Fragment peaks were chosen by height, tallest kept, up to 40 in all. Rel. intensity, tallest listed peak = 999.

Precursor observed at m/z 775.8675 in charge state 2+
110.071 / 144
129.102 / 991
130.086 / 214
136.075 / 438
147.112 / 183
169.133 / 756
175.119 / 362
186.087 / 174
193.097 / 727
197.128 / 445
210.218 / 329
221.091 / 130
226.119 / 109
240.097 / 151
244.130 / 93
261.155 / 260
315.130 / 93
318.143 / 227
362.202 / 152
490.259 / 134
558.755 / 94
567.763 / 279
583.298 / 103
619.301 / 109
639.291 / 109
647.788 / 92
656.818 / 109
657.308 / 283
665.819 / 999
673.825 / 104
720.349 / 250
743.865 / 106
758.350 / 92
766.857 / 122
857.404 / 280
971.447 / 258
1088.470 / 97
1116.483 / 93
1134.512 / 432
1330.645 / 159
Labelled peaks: {"y11++": 665.82, "y1-H2O+": 129.10, "int PV-CO": 169.13, "a2+": 193.10, "int PV": 197.13, "imm Y": 136.08, "y9+": 1134.51, "y11-NH3++": 657.31, "y7+": 857.40, "y9++": 567.76, "y2+": 261.16, "y8+": 971.45, "y6+": 720.35, "b3+": 318.14, "y1-NH3+": 130.09, "y1+": 147.11, "y11+": 1330.65, "y3+": 362.20, "imm H": 110.07, "y4+": 490.26, "b2+": 221.09, "p-H2O++": 766.86, "y5+": 619.30, "y11-H2O++": 656.82, "y9-H2O++": 558.76, "y2-NH3+": 244.13}
Proposed sequence: GYPVYNHTEQTNK
Confidence in the match: 99%
Modifications: none; Calculated monoisotopic mass: 1549.7161 Da; From protein: Glycine N-acyltransferase-like protein (Gm4952, Q5FW57); Protein positions: 258-270; Measured neutral mass: 1549.720 Da; Stretches of unproven order: G1-Y2

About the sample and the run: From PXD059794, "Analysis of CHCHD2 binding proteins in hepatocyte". The sample analysed here came from Mus musculus. Recorded for this sample: material: primary hepatocytes; genotype: overexpression of human CHCHD2 (adenovirus); extract: co-immunoprecipitation eluate. Enzyme used for proteolysis: trypsin. Instrument = Q Exactive HF.